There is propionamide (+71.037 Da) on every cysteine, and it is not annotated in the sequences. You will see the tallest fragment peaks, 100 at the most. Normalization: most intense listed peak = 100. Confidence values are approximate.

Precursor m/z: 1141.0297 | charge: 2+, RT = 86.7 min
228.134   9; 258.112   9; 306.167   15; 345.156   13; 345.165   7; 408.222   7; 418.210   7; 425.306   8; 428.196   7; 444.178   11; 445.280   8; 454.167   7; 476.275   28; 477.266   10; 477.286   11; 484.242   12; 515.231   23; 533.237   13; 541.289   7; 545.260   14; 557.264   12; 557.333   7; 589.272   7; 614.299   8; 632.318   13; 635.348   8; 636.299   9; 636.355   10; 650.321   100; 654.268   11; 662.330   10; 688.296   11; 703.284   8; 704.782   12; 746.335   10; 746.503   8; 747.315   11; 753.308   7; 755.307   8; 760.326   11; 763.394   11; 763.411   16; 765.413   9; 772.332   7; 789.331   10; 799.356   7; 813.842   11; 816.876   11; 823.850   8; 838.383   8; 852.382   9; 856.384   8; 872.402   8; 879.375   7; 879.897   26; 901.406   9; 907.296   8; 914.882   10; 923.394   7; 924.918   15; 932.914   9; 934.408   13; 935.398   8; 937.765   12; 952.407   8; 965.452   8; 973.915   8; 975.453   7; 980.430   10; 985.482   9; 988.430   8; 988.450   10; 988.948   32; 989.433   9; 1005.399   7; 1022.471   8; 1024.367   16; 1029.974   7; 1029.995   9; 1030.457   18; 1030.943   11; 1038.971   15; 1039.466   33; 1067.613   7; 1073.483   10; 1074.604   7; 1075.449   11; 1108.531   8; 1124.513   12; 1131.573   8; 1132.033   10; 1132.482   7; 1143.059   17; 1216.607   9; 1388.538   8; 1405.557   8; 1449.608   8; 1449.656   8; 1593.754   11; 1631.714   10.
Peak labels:
306.17 → y3
476.28 → y5
650.32 → y6
763.39 → y7
1593.75 → y14
444.18 → b4
557.26 → b5
688.30 → b6
789.33 → b7
952.41 → b8
1405.56 → b12
703.28 → b12^2
1631.71 → b14
988.45 → b17^2
1038.97 → b18^2
632.32 → y6-18
975.45 → y17-17^2
1039.47 → y18-17^2
772.33 → b7-17
934.41 → b8-18
935.40 → b8-17
1388.54 → b12-17
923.39 → b16-17^2
1029.97 → b18-18^2
1030.46 → b18-17^2
1073.48 → b19-18^2
1132.03 → precursor-18^2
345.16 → internal-ICG
454.17 → internal-SHDN
Plausible peptides:
  ADQELMTYSHDNIICGITSV, 99%
Modified residues: only the fixed ones
Chemical formula: C96H153N25O35S2
Calculated monoisotopic mass: 2280.0402 Da
Bond coverage: 11 of 19
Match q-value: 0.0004
Source protein: Guanine nucleotide-binding protein G(I)/G(S)/G(T) subunit beta-1 (GNB1, P62873)
Position in protein: 257-276
Precursor neutral mass: 2280.045 Da
Residues whose order the peaks leave open: A1-E4, S9-N12, G16-I17, S19-V20

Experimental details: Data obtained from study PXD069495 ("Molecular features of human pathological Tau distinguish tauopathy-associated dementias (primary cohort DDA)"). Biological source: Homo sapiens. Sample details: material: cerebral cortex; clinical group: Alzheimer disease; extract: sarkosyl-insoluble fraction. The proteins were cleaved with trypsin. Spectra from timsTOF Pro.